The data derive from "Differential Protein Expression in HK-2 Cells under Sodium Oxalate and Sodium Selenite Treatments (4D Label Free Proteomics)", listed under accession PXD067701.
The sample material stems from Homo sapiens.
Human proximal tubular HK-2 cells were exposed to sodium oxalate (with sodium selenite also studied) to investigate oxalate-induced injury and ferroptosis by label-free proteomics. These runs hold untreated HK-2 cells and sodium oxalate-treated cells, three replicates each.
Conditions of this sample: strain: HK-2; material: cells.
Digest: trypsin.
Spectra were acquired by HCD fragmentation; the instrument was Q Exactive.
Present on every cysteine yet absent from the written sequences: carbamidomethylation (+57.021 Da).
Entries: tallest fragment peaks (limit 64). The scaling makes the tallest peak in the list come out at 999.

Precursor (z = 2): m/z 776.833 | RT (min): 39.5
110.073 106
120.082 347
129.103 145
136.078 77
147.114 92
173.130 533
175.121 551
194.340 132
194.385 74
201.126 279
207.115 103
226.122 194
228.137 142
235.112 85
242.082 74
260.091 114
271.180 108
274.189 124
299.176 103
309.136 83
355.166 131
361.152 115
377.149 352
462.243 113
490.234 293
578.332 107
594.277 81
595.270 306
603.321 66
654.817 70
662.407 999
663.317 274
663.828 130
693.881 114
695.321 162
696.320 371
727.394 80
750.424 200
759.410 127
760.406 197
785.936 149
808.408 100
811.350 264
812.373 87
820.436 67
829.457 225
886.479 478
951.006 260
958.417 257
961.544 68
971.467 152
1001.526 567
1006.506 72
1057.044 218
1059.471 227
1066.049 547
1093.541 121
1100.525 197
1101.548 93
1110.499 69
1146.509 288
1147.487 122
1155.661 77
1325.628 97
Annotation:
120.082 → imm F
136.078 → imm Y
175.121 → y1+
242.082 → b3-H2O+
260.091 → b3+
595.270 → y4+
696.320 → y5+
811.350 → y6+
958.417 → y7+
1059.471 → y8+
1146.509 → y9+
Assignment: GDSFSTFDTPYCR
Confidence: 99%
Mods: only the fixed ones | Elemental formula: C67H93N17O24S | Intensity explained: 23% | Protein's organism: Homo sapiens | Neutral mass: 1551.651 Da